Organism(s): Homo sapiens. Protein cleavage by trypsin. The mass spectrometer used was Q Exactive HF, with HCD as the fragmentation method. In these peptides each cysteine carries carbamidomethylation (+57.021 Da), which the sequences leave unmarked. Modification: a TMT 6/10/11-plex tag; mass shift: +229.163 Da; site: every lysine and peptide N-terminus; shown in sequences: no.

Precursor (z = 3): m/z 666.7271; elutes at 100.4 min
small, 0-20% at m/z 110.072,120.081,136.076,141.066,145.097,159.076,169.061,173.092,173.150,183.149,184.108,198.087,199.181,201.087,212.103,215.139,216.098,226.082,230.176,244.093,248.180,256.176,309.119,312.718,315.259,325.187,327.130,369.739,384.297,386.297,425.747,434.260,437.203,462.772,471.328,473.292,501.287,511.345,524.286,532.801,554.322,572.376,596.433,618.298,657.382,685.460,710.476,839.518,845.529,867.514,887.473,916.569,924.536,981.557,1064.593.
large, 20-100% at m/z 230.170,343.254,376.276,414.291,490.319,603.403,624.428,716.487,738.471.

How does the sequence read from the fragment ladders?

The 3+ precursor ion, m/z 666.7271, has neutral mass 1997.159 Da.

The y series is read from the C-terminus and starts from water plus a proton (19.018):
y1 376.276: +357.258 = K(+229.16)
y2 490.319: +114.043 = N
y3 603.403: +113.084 = L/I
y4 716.487: +113.084 = L/I
y5 845.529: +129.042 = E
y6 916.569: +71.040 = A
What remains between the final y ion and the whole peptide (MH+)? 1081.60 = a gap of unknown composition

For the b series, read from the N-terminus and start from a proton (1.007):
b1 343.254: +342.247 = L/I with the terminal +229.16
b2 414.291: +71.037 = A
b3 511.345: +97.054 = P
b4 624.428: +113.083 = L/I
b5 738.471: +114.043 = N
b6 867.514: +129.043 = E
b7 924.536: +57.022 = G
b8 981.557: +57.021 = G

Given the precursor mass, the b ion at 981.557 and the y ion at 916.569 break bonds that are 101.05 apart: T

LAPLNEGGTAELLNK is the matched peptide, and its calculated mass is 1997.156 Da. The mass differences alone cannot distinguish L from I.

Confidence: almost certain, 99%
Marked peaks:
376.276: y1
490.319: y2
603.403: y3
716.487: y4
845.529: y5
916.569: y6
343.254: b1
414.291: b2
511.345: b3
624.428: b4
738.471: b5
867.514: b6
924.536: b7
981.557: b8
473.292: y2-NH3
1064.593: b9-H2O
315.259: a1
386.297: a2
596.433: a4
710.476: a5
839.518: a6
141.066: GT-H2O internal
145.097: TA-CO internal
159.076: GT internal
173.092: TA internal
198.087: GGT-H2O internal
201.087: AE internal
216.098: GGT internal
226.082: NE-H2O internal
244.093: NE internal
325.187: PLN internal
230.170: intact tag